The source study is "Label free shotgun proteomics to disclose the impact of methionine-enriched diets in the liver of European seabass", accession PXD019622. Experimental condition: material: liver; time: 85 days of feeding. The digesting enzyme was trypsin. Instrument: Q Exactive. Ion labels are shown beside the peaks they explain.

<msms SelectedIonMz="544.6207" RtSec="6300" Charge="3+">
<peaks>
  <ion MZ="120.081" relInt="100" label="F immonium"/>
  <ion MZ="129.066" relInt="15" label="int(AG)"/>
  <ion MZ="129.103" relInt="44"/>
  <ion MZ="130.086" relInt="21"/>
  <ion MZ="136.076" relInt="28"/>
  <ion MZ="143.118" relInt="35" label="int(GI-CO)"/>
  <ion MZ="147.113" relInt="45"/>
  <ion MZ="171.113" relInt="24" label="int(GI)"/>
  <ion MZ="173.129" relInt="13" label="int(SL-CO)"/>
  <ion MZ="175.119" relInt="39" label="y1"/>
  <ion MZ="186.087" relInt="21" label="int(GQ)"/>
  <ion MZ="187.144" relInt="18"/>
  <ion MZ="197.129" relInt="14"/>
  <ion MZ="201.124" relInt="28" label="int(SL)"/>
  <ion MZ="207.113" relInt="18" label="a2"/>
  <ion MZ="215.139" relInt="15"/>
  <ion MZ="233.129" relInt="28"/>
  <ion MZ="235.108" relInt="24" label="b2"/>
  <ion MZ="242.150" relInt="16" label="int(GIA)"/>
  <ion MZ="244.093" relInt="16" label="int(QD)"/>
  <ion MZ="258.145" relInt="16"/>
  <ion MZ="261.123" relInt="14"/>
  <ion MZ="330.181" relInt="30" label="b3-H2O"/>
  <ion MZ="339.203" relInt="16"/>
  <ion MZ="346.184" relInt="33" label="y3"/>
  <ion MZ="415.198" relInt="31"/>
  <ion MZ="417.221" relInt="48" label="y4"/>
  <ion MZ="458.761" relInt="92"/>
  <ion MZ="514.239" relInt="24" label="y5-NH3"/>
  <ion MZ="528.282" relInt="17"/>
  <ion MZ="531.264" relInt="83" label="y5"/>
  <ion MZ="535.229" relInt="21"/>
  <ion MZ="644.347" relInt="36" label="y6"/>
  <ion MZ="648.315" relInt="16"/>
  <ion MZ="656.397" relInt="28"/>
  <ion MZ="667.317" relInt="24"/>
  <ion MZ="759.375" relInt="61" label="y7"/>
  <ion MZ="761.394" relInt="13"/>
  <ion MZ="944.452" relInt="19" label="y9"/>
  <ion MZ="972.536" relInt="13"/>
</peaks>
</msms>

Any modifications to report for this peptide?
None to report.

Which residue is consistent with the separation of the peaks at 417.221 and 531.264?
Spacing 114.043 -> asparagine (N), residue mass 114.043.

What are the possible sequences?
{"FSLVGIAGQDLNAGNR": "99%"}

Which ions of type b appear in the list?
b2.